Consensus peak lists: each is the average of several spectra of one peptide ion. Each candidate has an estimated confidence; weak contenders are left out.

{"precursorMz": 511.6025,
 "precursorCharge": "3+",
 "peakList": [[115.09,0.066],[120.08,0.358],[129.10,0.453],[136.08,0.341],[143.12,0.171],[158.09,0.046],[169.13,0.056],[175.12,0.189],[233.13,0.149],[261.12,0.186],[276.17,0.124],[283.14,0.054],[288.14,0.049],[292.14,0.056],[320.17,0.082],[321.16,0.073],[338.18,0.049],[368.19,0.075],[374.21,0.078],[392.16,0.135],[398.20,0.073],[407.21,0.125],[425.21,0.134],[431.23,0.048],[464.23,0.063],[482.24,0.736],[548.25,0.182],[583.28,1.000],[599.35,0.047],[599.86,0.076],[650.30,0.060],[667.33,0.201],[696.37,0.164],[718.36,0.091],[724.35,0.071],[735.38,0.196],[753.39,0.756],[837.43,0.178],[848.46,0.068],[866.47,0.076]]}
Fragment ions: 175.12 = y1, 338.18 = y2, 425.21 = y3, 482.24 = y4, 583.28 = y5, 292.14 = y5^2, 696.37 = y6, 753.39 = y7, 866.47 = y8, 276.17 = b2, 407.21 = b3, 667.33 = b5, 837.43 = b7, 158.09 = y1-NH3, 320.17 = y2-H2O, 321.16 = y2-NH3, 464.23 = y4-H2O, 283.14 = y5-H2O^2, 735.38 = y7-H2O, 368.19 = y7-H2O^2, 848.46 = y8-H2O, 650.30 = b5-NH3, 233.13 = internal PY-CO, 261.12 = internal PY, 374.21 = internal PYI, 392.16 = internal MPY, 431.23 = internal PYIG, 120.08 = immonium F, 136.08 = immonium Y
Proposed peptide: FKMPYIGLTGSYR [very high]
Modifications: none; Formula: C72H109N17O18S; Source protein: Protease 7 (ompT, P09169); Protein positions: 196-208; Order not shown by the fragments: F1-K2, P4-Y5

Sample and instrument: The sample was obtained from Escherichia coli. The fragmentation method was HCD.